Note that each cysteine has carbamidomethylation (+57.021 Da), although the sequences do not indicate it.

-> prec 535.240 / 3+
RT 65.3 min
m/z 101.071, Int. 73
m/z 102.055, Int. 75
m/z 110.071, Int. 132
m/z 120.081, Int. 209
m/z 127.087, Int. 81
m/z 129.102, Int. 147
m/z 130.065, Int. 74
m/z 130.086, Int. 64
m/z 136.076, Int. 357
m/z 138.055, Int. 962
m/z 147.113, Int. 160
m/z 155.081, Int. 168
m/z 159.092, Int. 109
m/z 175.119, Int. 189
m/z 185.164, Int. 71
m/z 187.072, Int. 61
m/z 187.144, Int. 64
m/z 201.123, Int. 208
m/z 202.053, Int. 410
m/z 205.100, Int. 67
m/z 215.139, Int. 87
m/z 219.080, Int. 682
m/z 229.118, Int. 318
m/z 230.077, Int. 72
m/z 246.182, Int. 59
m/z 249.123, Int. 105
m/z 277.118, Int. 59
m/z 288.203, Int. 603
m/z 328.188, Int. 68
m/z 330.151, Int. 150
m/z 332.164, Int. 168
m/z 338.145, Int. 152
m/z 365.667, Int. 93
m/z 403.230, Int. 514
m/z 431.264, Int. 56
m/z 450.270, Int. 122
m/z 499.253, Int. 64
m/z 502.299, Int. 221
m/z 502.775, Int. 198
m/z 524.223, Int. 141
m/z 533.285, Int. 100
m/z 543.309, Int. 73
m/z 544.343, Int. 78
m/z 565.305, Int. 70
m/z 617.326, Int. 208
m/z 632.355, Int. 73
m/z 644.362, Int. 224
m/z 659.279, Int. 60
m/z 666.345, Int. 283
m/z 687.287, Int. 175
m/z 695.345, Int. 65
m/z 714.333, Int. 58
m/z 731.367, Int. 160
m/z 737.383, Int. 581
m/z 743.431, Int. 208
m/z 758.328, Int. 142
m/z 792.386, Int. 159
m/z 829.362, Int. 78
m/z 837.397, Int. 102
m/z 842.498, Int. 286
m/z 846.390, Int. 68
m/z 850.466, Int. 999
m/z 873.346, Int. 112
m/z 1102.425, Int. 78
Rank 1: AEHWYADNDVDLR, probability 0.99
PTMs: none | Molecular formula: C70H98N20O24 | Matched intensity: 30% | Bonds covered: 10 of 12 | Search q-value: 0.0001 | Neutral mass: 1602.698 Da | Order taken from the database: A1-H3
Matched peaks:
m/z 101.071, Int. 73 = unassigned
m/z 102.055, Int. 75 = immonium E
m/z 110.071, Int. 132 = immonium H
m/z 120.081, Int. 209 = unassigned
m/z 127.087, Int. 81 = unassigned
m/z 129.102, Int. 147 = unassigned
m/z 130.065, Int. 74 = unassigned
m/z 130.086, Int. 64 = unassigned
m/z 136.076, Int. 357 = immonium Y
m/z 138.055, Int. 962 = unassigned
m/z 147.113, Int. 160 = unassigned
m/z 155.081, Int. 168 = unassigned
m/z 159.092, Int. 109 = immonium W
m/z 175.119, Int. 189 = y1
m/z 185.164, Int. 71 = unassigned
m/z 187.072, Int. 61 = unassigned
m/z 187.144, Int. 64 = unassigned
m/z 201.123, Int. 208 = unassigned
m/z 202.053, Int. 410 = unassigned
m/z 205.100, Int. 67 = unassigned
m/z 215.139, Int. 87 = unassigned
m/z 219.080, Int. 682 = unassigned
m/z 229.118, Int. 318 = unassigned
m/z 230.077, Int. 72 = unassigned
m/z 246.182, Int. 59 = unassigned
m/z 249.123, Int. 105 = unassigned
m/z 277.118, Int. 59 = unassigned
m/z 288.203, Int. 603 = y2
m/z 328.188, Int. 68 = int. VDL
m/z 330.151, Int. 150 = unassigned
m/z 332.164, Int. 168 = unassigned
m/z 338.145, Int. 152 = b3
m/z 365.667, Int. 93 = unassigned
m/z 403.230, Int. 514 = y3
m/z 431.264, Int. 56 = unassigned
m/z 450.270, Int. 122 = unassigned
m/z 499.253, Int. 64 = unassigned
m/z 502.299, Int. 221 = y4
m/z 502.775, Int. 198 = unassigned
m/z 524.223, Int. 141 = b4
m/z 533.285, Int. 100 = unassigned
m/z 543.309, Int. 73 = unassigned
m/z 544.343, Int. 78 = unassigned
m/z 565.305, Int. 70 = unassigned
m/z 617.326, Int. 208 = y5
m/z 632.355, Int. 73 = unassigned
m/z 644.362, Int. 224 = unassigned
m/z 659.279, Int. 60 = unassigned
m/z 666.345, Int. 283 = unassigned
m/z 687.287, Int. 175 = b5
m/z 695.345, Int. 65 = unassigned
m/z 714.333, Int. 58 = y6-NH3
m/z 731.367, Int. 160 = y6
m/z 737.383, Int. 581 = unassigned
m/z 743.431, Int. 208 = unassigned
m/z 758.328, Int. 142 = b6
m/z 792.386, Int. 159 = unassigned
m/z 829.362, Int. 78 = y7-NH3
m/z 837.397, Int. 102 = unassigned
m/z 842.498, Int. 286 = unassigned
m/z 846.390, Int. 68 = y7
m/z 850.466, Int. 999 = unassigned
m/z 873.346, Int. 112 = b7
m/z 1102.425, Int. 78 = b9
Probably co-isolated: AM(+15.99)LATDGFVK (2+, m/z 534.77): y1 147.113; b2 219.080; y2 246.182; b3 332.164; y4 450.270; y6 666.345; y7 737.383; y8 850.466

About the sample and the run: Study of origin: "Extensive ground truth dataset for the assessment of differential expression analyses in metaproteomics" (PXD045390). Digestion of the proteins employed trypsin. Peptides were fragmented with HCD and the spectra were recorded on Orbitrap Exploris 480.